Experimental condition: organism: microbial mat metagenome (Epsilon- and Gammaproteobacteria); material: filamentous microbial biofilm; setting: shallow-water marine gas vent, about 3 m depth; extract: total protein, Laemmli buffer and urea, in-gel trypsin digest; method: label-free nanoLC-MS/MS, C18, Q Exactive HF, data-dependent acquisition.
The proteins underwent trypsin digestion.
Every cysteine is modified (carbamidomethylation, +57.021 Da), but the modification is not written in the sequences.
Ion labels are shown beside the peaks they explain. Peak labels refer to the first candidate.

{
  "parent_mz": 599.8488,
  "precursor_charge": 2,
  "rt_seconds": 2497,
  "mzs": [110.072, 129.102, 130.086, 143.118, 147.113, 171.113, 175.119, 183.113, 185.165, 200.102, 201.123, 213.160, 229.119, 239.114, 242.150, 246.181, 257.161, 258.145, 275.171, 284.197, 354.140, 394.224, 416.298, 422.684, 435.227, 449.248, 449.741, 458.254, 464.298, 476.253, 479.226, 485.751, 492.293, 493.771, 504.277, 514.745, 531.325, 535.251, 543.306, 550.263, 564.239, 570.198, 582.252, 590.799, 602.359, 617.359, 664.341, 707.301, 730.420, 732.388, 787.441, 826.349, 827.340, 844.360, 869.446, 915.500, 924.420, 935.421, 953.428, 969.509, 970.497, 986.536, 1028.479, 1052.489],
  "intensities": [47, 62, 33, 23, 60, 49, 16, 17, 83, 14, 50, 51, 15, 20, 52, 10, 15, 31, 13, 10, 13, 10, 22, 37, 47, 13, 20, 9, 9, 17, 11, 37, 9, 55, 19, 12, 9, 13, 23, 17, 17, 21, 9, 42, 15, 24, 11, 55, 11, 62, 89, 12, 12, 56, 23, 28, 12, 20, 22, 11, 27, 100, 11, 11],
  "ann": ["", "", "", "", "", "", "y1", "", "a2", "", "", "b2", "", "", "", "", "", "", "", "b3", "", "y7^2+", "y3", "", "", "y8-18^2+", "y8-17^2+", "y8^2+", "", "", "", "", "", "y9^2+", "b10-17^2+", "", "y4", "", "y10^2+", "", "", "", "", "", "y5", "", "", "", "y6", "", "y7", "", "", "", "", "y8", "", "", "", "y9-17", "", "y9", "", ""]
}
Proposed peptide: IVAQGQADKIR
Posterior probability: 99%
Modified residues: none | Monoisotopic mass: 1197.6830 Da | Error: +0.1 ppm | Bond coverage: 9 of 10 | Precursor neutral mass: 1197.683 Da | Residues the ladder does not order: K9-I10